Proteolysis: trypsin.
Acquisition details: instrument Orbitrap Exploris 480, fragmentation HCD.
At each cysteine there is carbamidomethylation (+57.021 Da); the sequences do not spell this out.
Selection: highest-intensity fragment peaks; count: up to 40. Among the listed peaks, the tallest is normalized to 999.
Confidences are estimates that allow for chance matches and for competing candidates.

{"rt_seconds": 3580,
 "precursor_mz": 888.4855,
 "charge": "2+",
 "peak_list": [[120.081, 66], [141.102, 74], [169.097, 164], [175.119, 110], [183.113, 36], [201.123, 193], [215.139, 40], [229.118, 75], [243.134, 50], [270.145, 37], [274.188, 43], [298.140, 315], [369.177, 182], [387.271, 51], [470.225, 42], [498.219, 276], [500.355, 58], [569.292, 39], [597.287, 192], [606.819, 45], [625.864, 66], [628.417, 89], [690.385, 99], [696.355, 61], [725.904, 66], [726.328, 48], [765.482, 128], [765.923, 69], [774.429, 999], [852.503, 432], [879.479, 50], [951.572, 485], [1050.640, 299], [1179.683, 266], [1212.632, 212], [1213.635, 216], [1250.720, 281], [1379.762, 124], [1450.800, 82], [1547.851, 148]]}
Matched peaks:
774.429,y14^2
951.572,y8
852.503,y7
298.140,internal PAE
1050.640,y9
1250.720,y11
498.219,internal PAEAE
1179.683,y10
201.123,a2
597.287,b6
369.177,internal PAEA
169.097,internal PA
1547.851,y14
1379.762,y12
175.119,y1
690.385,y12^2
628.417,y5
1450.800,y13
229.118,b2
141.102,internal PA-28
765.923,y14-17^2
725.904,y13^2
625.864,y11^2
500.355,y4
387.271,y3
879.479,parent-18^2
726.328,b7
274.188,y2
569.292,a6
Proposed peptides:
1. EVPAEAEVVSHQLLVR, 0.99
Mass error: -0.7 ppm | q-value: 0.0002 | Measured neutral mass: 1774.956 Da